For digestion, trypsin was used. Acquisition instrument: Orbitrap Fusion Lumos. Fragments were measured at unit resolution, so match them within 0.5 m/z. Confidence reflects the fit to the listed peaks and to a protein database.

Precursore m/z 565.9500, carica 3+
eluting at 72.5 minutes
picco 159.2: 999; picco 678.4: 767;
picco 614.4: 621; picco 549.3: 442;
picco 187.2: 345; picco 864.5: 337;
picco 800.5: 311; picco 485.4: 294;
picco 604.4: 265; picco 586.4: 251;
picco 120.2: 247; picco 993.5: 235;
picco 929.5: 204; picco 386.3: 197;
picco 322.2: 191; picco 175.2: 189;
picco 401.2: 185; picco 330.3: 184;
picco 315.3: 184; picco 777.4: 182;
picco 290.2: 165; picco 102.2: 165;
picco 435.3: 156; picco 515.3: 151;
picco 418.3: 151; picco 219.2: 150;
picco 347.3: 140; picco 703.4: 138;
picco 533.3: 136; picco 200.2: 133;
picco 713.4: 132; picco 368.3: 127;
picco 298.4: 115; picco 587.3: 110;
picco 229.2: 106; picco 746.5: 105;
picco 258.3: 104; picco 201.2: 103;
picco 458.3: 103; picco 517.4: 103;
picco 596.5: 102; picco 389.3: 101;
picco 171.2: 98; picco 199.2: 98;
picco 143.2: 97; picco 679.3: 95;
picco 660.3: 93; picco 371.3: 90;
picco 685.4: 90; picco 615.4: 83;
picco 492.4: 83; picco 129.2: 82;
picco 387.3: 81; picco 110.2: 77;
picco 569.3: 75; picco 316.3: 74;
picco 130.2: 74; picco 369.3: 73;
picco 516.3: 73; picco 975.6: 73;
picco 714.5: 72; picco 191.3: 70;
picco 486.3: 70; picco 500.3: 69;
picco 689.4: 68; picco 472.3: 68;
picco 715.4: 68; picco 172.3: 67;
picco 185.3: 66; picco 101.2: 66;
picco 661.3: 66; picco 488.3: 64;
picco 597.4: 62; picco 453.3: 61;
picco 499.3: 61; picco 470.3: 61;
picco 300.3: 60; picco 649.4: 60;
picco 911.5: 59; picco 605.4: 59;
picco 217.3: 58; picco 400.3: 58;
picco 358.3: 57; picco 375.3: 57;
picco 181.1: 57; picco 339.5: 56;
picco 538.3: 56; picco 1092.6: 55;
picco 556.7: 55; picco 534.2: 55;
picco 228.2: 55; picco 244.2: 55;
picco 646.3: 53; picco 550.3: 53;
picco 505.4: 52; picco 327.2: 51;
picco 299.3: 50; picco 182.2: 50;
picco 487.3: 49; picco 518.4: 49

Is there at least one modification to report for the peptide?
Yes, oxidation on M14.

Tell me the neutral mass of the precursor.
Applying (m/z − 1.00728) × 3 yields 1694.828 Da.

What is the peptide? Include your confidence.
1. SVQAFAVESVENIM[Oxidation]R	99%

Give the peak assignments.
175.2: y1 | 322.2: y2 | 435.3: y3 | 549.3: y4 | 678.4: y5 | 777.4: y6 | 389.3: y6 2+ | 864.5: y7 | 993.5: y8 | 1092.6: y9 | 187.2: b2 | 315.3: b3 | 386.3: b4 | 533.3: b5 | 604.4: b6 | 703.4: b7 | 418.3: y3-NH3 | 660.3: y5-H2O | 746.5: y13-H2O 2+ | 368.3: b4-H2O | 515.3: b5-H2O | 586.4: b6-H2O | 685.4: b7-H2O | 159.2: a2 | 358.3: a4 | 505.4: a5 | 120.2: immonium F | 534.2: b5 isotope | 550.3: y4 isotope | 605.4: b6 isotope | 679.3: y5 isotope

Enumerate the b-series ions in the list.
b2, b3, b4, b5, b6 and b7.

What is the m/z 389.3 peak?
The ion y6 2+ accounts for m/z 389.3: the last 6 residues (VENIMR), charge 2+.

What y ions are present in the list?
y1, y2, y3, y4, y5, y6, y7, y8 and y9.